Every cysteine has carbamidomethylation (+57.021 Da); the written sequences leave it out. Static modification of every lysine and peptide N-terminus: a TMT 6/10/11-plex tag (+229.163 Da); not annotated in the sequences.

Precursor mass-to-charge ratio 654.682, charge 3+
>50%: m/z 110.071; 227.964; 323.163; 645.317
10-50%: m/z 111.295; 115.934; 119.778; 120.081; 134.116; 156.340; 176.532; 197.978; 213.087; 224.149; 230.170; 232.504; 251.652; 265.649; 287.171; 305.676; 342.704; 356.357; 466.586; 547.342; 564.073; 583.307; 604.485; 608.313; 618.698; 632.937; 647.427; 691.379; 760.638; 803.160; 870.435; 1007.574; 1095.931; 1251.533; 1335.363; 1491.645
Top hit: YHDMPDVLDFLVLR
Confidence: possible
Observed mass: 1961.024 Da
What each peak is: {"y5": 647.427, "b2²⁺": 265.649, "b3": 645.317, "b3²⁺": 323.163, "immonium H": 110.071, "immonium F": 120.081, "intact tag": 230.170}

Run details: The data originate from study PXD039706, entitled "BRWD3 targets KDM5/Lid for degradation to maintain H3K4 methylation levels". The specimen is from Drosophila melanogaster. Sample details: material: embryos; time: 18-24 h after egg laying; extract: anti-HA immunoprecipitation; mixed conditions: BRWD3-HA IP and Oregon-R control IP, 3 replicates each. Digestion: trypsin. Spectra were acquired by HCD fragmentation; the instrument was Orbitrap Fusion.